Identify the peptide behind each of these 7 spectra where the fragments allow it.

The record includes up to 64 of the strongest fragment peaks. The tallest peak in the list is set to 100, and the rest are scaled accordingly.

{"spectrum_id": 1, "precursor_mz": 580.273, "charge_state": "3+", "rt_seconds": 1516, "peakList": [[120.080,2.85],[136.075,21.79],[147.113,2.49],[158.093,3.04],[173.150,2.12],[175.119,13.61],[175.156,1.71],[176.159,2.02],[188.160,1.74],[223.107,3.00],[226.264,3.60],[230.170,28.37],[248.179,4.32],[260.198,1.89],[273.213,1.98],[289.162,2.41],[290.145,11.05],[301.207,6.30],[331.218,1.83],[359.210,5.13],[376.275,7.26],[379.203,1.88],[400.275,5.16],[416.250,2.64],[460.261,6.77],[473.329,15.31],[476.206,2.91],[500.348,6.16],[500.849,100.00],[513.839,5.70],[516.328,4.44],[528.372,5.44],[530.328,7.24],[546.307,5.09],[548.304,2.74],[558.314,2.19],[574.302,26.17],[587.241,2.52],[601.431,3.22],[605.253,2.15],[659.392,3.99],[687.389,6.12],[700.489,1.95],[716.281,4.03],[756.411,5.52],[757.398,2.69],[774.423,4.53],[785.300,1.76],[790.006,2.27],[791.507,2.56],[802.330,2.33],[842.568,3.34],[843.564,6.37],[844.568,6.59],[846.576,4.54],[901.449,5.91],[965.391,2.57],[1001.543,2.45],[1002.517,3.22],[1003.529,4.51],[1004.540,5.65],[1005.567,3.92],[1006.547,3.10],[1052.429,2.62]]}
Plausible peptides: {"[TMT6plex]-ETNISYS[Dehydrated]QEADDR": 0.90}
Theoretical neutral mass: 1737.8009 Da
Bond coverage: 10 of 12
Peak labels: {"136.075": "immonium Y", "158.093": "y1-17", "175.119": "y1", "230.170": "tag ion", "290.145": "y2", "331.218": "a1", "359.210": "b1", "460.261": "b2", "476.206": "y4", "546.307": "a3", "574.302": "b3", "587.241": "y5-18", "605.253": "y5", "659.392": "a4", "687.389": "b4", "716.281": "y6-17", "756.411": "b5-18", "757.398": "b5-17", "774.423": "b5", "785.300": "y7-17", "802.330": "y7", "965.391": "y8", "1052.429": "y9"}

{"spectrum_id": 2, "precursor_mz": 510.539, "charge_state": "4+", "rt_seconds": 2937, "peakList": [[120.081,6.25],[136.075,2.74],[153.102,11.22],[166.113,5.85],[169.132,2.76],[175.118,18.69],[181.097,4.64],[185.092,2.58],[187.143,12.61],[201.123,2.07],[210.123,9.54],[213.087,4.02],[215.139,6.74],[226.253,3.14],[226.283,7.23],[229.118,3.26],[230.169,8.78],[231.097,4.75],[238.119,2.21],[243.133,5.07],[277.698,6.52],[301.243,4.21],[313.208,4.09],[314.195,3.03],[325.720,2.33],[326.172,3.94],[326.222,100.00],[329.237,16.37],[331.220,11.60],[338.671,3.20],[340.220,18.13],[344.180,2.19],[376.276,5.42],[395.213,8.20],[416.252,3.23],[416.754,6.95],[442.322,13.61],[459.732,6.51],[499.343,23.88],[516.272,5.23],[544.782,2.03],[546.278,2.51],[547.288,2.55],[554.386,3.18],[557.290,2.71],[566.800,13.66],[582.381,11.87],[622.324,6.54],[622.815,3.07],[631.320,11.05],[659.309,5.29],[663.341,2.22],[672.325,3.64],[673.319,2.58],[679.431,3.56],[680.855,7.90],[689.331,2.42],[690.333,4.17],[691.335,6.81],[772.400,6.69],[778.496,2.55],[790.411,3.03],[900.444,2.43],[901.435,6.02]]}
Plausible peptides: {"[TMT6plex]-VLGT[Dehydrated]PVETIELTEDRR": 0.90}
Theoretical neutral mass: 2038.1262 Da
Bond coverage: 13 of 15
Peak labels: {"153.102": "int(T[Dehydrated]P-28)", "166.113": "y2(2+)", "175.118": "y1", "181.097": "int(T[Dehydrated]P)", "187.143": "int(TI-28)", "201.123": "int(VE-28)", "213.087": "int(ET-18)", "215.139": "int(TI)", "229.118": "int(VE)", "230.169": "tag ion", "231.097": "int(ET)", "238.119": "int(GT[Dehydrated]P)", "243.133": "int(IE)", "301.243": "a1", "313.208": "y2-18", "314.195": "y2-17", "326.172": "int(PVE)", "329.237": "b1", "331.220": "y2", "338.671": "y5(2+)", "344.180": "int(ETI)", "395.213": "y6(2+)", "442.322": "b2", "459.732": "y7(2+)", "499.343": "b3", "516.272": "y8(2+)", "554.386": "a4", "566.800": "y9(2+)", "582.381": "b4", "631.320": "y10(2+)", "659.309": "y5-17", "679.431": "b5", "680.855": "y11(2+)", "778.496": "b6", "790.411": "y14-18(2+)", "900.444": "y7-18", "901.435": "y7-17"}

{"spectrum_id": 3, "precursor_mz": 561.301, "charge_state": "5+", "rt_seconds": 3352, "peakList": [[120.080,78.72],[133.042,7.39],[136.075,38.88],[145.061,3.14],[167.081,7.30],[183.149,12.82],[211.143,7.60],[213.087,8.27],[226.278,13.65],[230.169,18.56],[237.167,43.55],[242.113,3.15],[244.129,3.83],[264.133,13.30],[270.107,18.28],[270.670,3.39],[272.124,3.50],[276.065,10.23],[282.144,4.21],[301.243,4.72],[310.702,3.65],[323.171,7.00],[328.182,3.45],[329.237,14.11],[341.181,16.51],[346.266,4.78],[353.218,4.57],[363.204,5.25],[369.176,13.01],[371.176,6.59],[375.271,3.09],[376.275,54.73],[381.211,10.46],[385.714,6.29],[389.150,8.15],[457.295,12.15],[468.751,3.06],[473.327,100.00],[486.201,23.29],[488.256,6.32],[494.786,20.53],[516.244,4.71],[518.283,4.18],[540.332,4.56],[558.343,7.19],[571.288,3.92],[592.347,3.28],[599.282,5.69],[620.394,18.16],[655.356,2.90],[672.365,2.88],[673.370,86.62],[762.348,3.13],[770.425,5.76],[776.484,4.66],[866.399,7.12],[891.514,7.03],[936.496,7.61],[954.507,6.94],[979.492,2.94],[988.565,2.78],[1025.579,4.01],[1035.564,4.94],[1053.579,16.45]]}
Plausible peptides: {"[TMT6plex]-VQTDPPSVPIC[Carbamidomethyl]DLYPN[Deamidated]GVFPK[TMT6plex]": 0.90}
Theoretical neutral mass: 2801.4715 Da
Bond coverage: 13 of 20
Peak labels: {"120.080": "immonium F", "133.042": "immonium C(cam)", "136.075": "immonium Y", "183.149": "int(PI-28)", "211.143": "int(PI)", "213.087": "int(DP)", "230.169": "tag ion", "237.167": "y2(2+)", "264.133": "int(PPS-18)", "270.107": "int(PN[Deamidated]G)", "272.124": "int(N[Deamidated]GV)", "276.065": "int(C[Carbamidomethyl]D)", "282.144": "int(PPS)", "301.243": "a1", "310.702": "y3(2+)", "329.237": "b1", "369.176": "int(PN[Deamidated]GV)", "371.176": "int(PIC[Carbamidomethyl])", "376.275": "y1", "381.211": "int(PPSV)", "389.150": "int(IC[Carbamidomethyl]D)", "457.295": "b2", "473.327": "y2", "486.201": "int(PIC[Carbamidomethyl]D)", "494.786": "y7(2+)", "516.244": "int(PN[Deamidated]GVF)", "540.332": "b3-18", "558.343": "b3", "599.282": "int(PIC[Carbamidomethyl]DL)", "620.394": "y3", "655.356": "b4-18", "673.370": "b4", "762.348": "int(PIC[Carbamidomethyl]DLY)", "770.425": "b5", "776.484": "y5", "891.514": "y6", "936.496": "b7-18", "954.507": "b7", "988.565": "y7", "1025.579": "a8", "1035.564": "b8-18", "1053.579": "b8"}

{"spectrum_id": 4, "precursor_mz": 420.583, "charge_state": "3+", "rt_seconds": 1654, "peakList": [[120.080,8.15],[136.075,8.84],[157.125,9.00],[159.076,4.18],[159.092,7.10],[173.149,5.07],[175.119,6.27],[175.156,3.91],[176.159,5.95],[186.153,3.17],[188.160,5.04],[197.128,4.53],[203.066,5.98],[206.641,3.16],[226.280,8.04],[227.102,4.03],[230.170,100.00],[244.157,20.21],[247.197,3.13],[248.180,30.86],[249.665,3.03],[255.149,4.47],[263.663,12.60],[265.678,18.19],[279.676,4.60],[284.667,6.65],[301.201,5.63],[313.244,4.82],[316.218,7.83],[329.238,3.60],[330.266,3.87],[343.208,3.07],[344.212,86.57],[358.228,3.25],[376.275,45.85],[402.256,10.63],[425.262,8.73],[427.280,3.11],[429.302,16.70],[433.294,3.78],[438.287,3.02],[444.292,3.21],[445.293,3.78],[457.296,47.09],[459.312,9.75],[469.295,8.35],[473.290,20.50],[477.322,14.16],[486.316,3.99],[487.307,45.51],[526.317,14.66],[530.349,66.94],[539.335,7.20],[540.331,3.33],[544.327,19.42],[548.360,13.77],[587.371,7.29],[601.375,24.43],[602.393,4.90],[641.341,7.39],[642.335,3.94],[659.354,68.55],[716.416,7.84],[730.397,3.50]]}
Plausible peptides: {"[TMT6plex]-NLSDAAT[Dehydrated]K[TMT6plex]": 0.55}
Peak labels: {"203.066": "int(SD)", "230.170": "tag ion", "265.678": "y3(2+)", "316.218": "a1", "344.212": "b1", "376.275": "y1", "429.302": "a2", "457.296": "b2", "459.312": "y2", "526.317": "b3-18", "530.349": "y3", "544.327": "b3", "641.341": "b4-18", "659.354": "b4", "716.416": "y5", "730.397": "b5"}

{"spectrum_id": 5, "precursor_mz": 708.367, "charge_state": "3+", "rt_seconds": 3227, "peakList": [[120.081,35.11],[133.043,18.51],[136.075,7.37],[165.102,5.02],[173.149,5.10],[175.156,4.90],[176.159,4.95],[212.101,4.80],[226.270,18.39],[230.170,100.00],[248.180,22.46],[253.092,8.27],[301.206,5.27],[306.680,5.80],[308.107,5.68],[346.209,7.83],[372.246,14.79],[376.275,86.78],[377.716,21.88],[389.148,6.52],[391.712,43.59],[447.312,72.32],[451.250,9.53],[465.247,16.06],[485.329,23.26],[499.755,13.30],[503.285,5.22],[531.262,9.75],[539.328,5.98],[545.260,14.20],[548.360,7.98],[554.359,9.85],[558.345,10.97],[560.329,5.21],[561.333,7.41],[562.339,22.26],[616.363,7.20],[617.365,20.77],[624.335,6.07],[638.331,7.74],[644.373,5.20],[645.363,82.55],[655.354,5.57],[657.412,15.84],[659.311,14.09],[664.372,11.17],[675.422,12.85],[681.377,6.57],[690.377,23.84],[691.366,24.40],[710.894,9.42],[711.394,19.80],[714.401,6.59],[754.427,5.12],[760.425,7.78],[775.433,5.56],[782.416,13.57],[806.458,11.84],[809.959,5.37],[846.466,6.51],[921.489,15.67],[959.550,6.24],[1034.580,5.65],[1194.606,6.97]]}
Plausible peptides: {"[TMT6plex]-AALC[Carbamidomethyl]HFC[Carbamidomethyl]IDMLN[Deamidated]AK[TMT6plex]": 0.99}
Theoretical neutral mass: 2122.0779 Da
Bond coverage: 13 of 13
Peak labels: {"120.081": "immonium F", "133.043": "immonium C(cam)", "230.170": "tag ion", "301.206": "b1", "308.107": "int(FC[Carbamidomethyl])", "372.246": "b2", "376.275": "y1", "389.148": "int(C[Carbamidomethyl]ID)", "391.712": "b5(2+)", "447.312": "y2", "465.247": "b6(2+)", "485.329": "b3", "545.260": "b7(2+)", "562.339": "y3", "617.365": "a4", "645.363": "b4", "657.412": "y4-18", "659.311": "b9(2+)", "675.422": "y4", "754.427": "a5", "782.416": "b5", "806.458": "y5", "921.489": "y6", "1034.580": "y7", "1194.606": "y8"}

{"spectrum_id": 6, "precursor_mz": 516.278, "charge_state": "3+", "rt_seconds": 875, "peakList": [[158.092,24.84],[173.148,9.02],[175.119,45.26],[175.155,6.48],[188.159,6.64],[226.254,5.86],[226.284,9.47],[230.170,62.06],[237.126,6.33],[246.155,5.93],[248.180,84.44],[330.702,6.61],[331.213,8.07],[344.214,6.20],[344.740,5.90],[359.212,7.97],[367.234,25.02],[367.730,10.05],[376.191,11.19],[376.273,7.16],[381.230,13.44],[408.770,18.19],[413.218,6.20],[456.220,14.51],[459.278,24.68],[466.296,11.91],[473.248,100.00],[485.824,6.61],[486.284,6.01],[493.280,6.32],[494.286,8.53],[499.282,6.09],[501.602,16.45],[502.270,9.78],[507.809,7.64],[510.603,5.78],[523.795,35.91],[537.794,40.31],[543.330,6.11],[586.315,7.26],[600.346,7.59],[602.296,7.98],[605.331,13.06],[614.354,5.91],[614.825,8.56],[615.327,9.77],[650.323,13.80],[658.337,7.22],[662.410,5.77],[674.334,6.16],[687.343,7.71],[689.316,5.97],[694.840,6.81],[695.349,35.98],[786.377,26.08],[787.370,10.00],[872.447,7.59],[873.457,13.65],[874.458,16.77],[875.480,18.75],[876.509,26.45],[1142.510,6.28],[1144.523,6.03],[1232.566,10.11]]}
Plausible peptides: {"[TMT6plex]-TC[Carbamidomethyl]LAASVAAPGSGR": 0.60}
Peak labels: {"158.092": "y1-17", "175.119": "y1", "230.170": "tag ion", "237.126": "y5(2+)", "331.213": "b1", "376.191": "y4", "456.220": "y5-17", "473.248": "y5", "510.603": "p-17(3+)", "586.315": "b3-18", "615.327": "y7", "872.447": "y10"}

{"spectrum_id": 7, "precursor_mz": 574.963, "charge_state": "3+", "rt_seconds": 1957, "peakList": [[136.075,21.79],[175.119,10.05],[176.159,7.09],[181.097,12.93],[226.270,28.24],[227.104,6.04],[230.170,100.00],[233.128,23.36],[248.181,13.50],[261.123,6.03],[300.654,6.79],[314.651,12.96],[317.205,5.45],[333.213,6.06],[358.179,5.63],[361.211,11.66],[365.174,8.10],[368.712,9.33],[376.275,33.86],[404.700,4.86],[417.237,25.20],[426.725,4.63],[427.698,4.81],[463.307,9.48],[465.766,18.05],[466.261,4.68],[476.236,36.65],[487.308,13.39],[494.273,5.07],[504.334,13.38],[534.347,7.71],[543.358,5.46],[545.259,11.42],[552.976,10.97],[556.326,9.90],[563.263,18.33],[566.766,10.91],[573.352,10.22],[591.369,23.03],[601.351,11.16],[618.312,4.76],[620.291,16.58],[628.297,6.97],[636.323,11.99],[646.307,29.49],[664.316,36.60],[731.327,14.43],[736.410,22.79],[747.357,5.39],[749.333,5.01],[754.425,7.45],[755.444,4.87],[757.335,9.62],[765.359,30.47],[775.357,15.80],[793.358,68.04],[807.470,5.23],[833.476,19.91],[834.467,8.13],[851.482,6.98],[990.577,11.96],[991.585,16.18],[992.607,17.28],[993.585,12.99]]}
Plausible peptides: no peptide assigned

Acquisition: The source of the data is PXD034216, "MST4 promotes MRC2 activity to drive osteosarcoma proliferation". Sample from Homo sapiens. Sample details: strain: SaOS-2; material: osteosarcoma cells; tmt mix: MST4 overexpression and empty vector control, three replicates each. The proteins underwent trypsin digestion. Setup: Orbitrap Fusion, HCD.